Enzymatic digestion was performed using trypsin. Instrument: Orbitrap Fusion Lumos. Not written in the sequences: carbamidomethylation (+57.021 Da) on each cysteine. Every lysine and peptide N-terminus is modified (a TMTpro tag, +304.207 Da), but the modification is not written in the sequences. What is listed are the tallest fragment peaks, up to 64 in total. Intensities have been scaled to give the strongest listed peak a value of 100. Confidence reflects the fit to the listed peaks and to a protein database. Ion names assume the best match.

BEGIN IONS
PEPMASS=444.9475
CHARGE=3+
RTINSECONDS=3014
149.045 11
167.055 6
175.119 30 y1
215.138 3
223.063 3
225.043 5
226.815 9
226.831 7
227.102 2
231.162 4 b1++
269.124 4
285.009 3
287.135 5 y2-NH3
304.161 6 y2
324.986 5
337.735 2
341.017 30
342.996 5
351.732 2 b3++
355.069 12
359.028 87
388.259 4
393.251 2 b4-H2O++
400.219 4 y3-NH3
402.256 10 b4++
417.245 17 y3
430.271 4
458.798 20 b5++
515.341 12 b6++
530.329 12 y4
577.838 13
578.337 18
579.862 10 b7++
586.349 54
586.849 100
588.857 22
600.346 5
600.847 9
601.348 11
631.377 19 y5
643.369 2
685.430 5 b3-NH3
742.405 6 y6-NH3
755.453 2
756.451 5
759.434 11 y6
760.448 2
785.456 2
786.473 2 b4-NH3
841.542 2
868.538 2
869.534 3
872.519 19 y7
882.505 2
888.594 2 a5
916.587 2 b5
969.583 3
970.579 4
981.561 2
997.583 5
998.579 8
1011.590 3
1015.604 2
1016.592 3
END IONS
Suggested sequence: RLQTIIER
Estimated confidence: 0.99
PTMs: only the fixed ones
Monoisotopic mass: 1331.8210 Da
Intensity explained: 29%
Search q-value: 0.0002